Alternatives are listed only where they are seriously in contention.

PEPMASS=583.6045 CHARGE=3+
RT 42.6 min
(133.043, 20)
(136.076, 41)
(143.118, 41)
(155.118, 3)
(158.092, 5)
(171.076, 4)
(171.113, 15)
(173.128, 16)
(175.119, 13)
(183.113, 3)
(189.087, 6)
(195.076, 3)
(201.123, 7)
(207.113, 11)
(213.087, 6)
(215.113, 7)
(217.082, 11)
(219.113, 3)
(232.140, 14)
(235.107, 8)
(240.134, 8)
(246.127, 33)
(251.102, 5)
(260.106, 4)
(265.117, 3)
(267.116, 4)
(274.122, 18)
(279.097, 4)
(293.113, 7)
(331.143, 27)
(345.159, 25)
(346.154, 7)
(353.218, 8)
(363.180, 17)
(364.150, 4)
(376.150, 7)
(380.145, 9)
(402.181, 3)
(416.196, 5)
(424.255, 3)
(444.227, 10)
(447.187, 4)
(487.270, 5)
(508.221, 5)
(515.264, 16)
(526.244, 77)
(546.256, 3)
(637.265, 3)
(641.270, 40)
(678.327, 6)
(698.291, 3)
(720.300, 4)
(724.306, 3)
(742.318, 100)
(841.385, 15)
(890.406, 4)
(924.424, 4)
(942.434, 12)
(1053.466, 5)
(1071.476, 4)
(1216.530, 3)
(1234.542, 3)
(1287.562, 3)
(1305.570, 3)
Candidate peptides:
1. AVC(+57.02)IAYETVTDYMGR [0.99]
Elemental formula: C75H117N19O25S2; Calculated mass: 1747.7909 Da; Error: +0.4 ppm; Cleavages seen: 13 of 14; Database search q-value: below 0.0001; Protein: Alanine dehydrogenase (aladh, B6ENN0); Protein positions: 112-126; Species: Aliivibrio salmonicida
Identified fragments: 133.043 = imm. C(cam), 136.076 = imm. Y, 143.118 = a_2+, 158.092 = y_1-NH3+, 171.113 = b_2+, 173.128 = internal TV-CO, 175.119 = y_1+, 183.113 = internal TV-H2O, 189.087 = internal TD-CO, 201.123 = internal TV, 207.113 = internal AY-CO, 215.113 = y_2-NH3+, 217.082 = internal TD, 232.140 = y_2+, 235.107 = internal AY, 246.127 = internal C(+57.02)I-CO, 251.102 = internal DY-CO, 260.106 = internal VC(+57.02), 265.117 = internal YE-CO, 274.122 = internal C(+57.02)I, 279.097 = internal DY, 293.113 = internal YE, 331.143 = b_3+, 345.159 = internal C(+57.02)IA, 346.154 = y_3-NH3+, 363.180 = y_3+, 364.150 = internal AYE, 380.145 = internal TDY, 444.227 = b_4+, 487.270 = a_5+, 508.221 = internal C(+57.02)IAY, 515.264 = b_5+, 526.244 = y_4+, 641.270 = y_5+, 678.327 = b_6+, 724.306 = y_6-H2O+, 742.318 = y_6+, 841.385 = y_7+, 890.406 = b_8-H2O+, 924.424 = y_8-H2O+, 942.434 = y_8+, 1053.466 = y_9-H2O+, 1071.476 = y_9+, 1216.530 = y_10-H2O+, 1234.542 = y_10+, 1287.562 = y_11-H2O+, 1305.570 = y_11+

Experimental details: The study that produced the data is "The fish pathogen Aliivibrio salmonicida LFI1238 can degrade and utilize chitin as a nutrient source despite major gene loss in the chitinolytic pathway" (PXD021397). The specimen is from Aliivibrio salmonicida LFI1238. Cleaved with trypsin. Run on Q Exactive, fragmented with HCD.